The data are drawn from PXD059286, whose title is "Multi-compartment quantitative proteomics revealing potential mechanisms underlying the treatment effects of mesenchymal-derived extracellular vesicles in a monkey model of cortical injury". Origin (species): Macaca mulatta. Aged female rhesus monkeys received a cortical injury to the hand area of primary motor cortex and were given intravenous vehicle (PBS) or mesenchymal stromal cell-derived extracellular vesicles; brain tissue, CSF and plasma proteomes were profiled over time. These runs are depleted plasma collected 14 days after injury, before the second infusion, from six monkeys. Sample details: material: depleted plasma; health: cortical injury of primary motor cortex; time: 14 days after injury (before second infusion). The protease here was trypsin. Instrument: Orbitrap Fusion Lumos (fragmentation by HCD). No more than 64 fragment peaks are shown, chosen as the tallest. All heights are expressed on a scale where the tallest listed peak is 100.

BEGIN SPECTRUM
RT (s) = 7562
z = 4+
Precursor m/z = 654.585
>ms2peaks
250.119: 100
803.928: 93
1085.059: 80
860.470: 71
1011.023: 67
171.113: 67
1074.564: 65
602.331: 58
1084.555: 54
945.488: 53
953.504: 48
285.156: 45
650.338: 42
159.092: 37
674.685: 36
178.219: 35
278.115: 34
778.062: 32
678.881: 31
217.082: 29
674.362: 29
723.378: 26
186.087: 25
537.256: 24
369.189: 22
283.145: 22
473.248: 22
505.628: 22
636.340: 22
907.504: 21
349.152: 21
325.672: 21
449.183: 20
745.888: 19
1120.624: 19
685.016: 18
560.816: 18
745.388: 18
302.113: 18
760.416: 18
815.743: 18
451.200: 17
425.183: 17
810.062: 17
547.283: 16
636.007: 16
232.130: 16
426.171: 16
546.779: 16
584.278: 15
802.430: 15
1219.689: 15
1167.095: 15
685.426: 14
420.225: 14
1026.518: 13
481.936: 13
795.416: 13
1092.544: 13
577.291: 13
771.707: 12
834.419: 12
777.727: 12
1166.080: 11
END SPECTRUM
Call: VANYFDWISYHVGRPLISQHNV 99%
Calculated mass: 2614.3081 Da
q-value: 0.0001
Observed mass: 2614.311 Da
Marked peaks:
  159.09 imm(W)
  171.11 b2+
  186.09 AN internal
  232.13 y2+
  250.12 NY-CO internal
  278.12 NY internal
  285.16 b3+
  302.11 DW internal
  349.15 ANY internal
  369.19 y3+
  425.18 NYF internal
  449.18 FDW internal
  560.82 y10++
  584.28 y5+
  636.01 y16+++
  636.34 y16+++ isotope
  678.88 y12++
  723.38 y18+++
  760.42 y13++
  777.73 y19+++
  803.93 y14++
  815.74 y20+++
  860.47 y15++
  907.50 y8+
  953.50 y16++
  1011.02 y17++
  1084.56 y18++
  1085.06 y18++ isotope
  1120.62 y10+
  1166.08 y19++
  1219.69 y11+
Probable second peptide in the scan: DRQHLPLIKMNPVPDLFPPNFK/4 at m/z 654.86, with b4+ 537.26, y5+ 602.33, b5+ 650.34, y9+ 1074.56